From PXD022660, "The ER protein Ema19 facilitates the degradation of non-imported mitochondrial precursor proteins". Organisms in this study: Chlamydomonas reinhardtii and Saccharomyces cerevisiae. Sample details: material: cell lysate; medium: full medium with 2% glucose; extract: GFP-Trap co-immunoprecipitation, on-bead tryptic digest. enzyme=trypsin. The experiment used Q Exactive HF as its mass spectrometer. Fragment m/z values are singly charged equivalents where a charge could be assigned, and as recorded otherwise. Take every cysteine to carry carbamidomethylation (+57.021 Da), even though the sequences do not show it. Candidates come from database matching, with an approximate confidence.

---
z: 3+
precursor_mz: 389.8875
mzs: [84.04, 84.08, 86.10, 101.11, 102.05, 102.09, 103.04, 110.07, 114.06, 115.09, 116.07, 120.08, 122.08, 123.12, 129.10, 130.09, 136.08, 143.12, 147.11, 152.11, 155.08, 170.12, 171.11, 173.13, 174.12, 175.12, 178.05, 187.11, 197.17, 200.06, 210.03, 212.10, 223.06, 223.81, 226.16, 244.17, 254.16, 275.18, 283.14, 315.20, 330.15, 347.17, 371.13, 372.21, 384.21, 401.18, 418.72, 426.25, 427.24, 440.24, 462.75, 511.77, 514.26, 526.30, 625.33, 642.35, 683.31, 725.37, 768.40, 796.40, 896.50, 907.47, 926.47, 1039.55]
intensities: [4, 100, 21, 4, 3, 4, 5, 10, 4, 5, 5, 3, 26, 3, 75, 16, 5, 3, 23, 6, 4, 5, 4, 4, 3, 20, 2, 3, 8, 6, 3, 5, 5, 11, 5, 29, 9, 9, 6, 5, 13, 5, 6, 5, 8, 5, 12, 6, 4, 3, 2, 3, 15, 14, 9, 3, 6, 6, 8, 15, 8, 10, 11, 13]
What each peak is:
84.04,Imm-E-H2O
84.08,Imm-K-NH3
86.10,Imm-L/I
101.11,a_1
102.05,Imm-E
129.10,y_1-H2O
130.09,y_1-NH3
147.11,y_1
226.16,y_2-H2O
244.17,y_2
283.14,PNA internal
315.20,y_3
384.21,prec-NH3+++
401.18,ERD internal
418.72,b_7-NH3++
427.24,b_7++
462.75,b_8++
511.77,y_9-NH3++
514.26,IERD internal
526.30,y_5
625.33,b_5-NH3
642.35,b_5
907.47,b_8-NH3
926.47,y_8
1039.55,y_9
First choice: KIERDPNAPK
Confidence: confident
PTMs: none
Chemical formula: C50H86N16O16
Theoretical neutral mass: 1166.6408 Da
Matched intensity: 61%
Protein: High mobility group protein 1 (HMO1, Q03973)
Precursor neutral mass: 1166.641 Da
Order not shown by the fragments: E3-D5, P6-N7